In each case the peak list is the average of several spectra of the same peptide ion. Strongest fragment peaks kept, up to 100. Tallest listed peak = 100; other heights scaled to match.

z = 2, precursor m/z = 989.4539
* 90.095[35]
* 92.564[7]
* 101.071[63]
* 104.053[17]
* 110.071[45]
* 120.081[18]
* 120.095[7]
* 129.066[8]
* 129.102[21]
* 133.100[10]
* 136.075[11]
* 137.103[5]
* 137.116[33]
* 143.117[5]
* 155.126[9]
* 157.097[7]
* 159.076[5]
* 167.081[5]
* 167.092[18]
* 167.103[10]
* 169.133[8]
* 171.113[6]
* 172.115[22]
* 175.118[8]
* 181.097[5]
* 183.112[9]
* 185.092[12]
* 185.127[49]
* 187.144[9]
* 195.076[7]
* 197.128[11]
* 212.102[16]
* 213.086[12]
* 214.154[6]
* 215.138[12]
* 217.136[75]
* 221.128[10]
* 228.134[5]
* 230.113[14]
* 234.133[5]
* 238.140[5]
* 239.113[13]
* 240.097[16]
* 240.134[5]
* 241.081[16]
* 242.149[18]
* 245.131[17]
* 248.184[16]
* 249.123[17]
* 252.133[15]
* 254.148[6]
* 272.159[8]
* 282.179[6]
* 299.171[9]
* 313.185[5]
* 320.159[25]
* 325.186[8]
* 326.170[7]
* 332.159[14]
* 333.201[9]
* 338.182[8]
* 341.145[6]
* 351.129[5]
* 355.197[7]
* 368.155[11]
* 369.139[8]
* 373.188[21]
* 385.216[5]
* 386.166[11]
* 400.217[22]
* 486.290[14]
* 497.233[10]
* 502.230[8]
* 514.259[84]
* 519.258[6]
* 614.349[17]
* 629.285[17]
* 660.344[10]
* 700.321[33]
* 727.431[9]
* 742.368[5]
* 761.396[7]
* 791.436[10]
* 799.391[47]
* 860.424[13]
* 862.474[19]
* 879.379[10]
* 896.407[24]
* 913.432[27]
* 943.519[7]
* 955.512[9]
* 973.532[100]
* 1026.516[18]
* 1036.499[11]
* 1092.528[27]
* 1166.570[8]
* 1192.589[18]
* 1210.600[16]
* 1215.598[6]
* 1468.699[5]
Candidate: MIQEQT[+42.0106]M[+15.9949]LNVADNSGAR[+42.0106], 90%
Modified residues: acetylation on T6, oxidation on M7 and acetylation on R17
Formula: C79H132N24O31S2
Theoretical neutral mass: 1976.8932 Da
Bonds covered: 4 of 16
Source protein: Large ribosomal subunit protein uL14 (rplN, P0ADY3)
Organism: Escherichia coli
Ion assignments:
imm(Q) 101.071
imm(M) 104.053
y1 217.136
b2 245.131
b3 373.188
b4 502.230

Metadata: The sample is from Escherichia coli. Fragmentation = HCD.